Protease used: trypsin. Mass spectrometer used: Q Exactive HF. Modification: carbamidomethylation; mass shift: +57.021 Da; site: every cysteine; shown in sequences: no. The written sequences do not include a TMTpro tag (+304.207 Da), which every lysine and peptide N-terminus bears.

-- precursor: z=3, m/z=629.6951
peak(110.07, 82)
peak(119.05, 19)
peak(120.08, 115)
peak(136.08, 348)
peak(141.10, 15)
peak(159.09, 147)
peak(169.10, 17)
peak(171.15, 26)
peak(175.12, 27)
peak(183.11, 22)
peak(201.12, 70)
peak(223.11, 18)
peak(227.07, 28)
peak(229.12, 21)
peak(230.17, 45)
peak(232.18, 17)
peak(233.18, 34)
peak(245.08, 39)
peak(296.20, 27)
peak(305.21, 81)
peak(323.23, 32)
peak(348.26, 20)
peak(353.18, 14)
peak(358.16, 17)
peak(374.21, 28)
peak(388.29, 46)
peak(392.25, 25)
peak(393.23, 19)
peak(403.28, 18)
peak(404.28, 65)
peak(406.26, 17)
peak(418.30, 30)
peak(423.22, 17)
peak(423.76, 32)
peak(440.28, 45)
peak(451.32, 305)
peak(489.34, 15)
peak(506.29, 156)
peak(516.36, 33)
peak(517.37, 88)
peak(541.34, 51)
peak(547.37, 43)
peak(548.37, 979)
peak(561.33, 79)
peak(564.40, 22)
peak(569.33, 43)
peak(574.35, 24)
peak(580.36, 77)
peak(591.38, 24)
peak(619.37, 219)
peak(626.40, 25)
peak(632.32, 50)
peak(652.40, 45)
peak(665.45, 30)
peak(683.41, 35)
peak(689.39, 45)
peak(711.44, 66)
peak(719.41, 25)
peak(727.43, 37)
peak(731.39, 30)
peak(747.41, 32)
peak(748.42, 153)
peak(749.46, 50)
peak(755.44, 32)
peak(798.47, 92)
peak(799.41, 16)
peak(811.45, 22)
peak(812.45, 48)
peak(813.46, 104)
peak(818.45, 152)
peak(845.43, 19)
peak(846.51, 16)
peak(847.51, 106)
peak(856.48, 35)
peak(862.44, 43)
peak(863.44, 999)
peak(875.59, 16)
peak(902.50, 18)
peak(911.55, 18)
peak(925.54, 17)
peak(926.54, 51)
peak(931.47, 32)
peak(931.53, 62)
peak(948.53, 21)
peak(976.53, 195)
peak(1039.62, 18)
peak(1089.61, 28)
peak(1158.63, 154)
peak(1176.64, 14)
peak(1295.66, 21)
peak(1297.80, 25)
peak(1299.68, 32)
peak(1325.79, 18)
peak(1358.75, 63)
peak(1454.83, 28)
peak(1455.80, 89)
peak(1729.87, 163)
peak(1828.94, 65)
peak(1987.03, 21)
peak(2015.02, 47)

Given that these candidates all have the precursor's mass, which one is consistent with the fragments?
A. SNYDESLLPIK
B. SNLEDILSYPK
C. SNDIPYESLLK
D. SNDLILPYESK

B.

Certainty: high, 99%
Annotated peaks: 136.08 [Imm-Y], 183.11 [int LS-H2O], 201.12 [int LS], 227.07 [int ED-H2O], 229.12 [int DI], 245.08 [int ED], 305.21 [whole tag], 358.16 [int LED], 392.25 [b(1)], 451.32 [y(1)], 506.29 [b(2)], 548.37 [y(2)], 561.33 [y(7)-H2O^2], 591.38 [a(3)], 619.37 [b(3)], 711.44 [y(3)], 731.39 [b(4)-NH3], 748.42 [b(4)], 798.47 [y(4)], 845.43 [b(5)-H2O], 863.44 [b(5)], 911.55 [y(5)], 948.53 [a(6)], 976.53 [b(6)], 1089.61 [b(7)], 1158.63 [b(8)-H2O], 1176.64 [b(8)]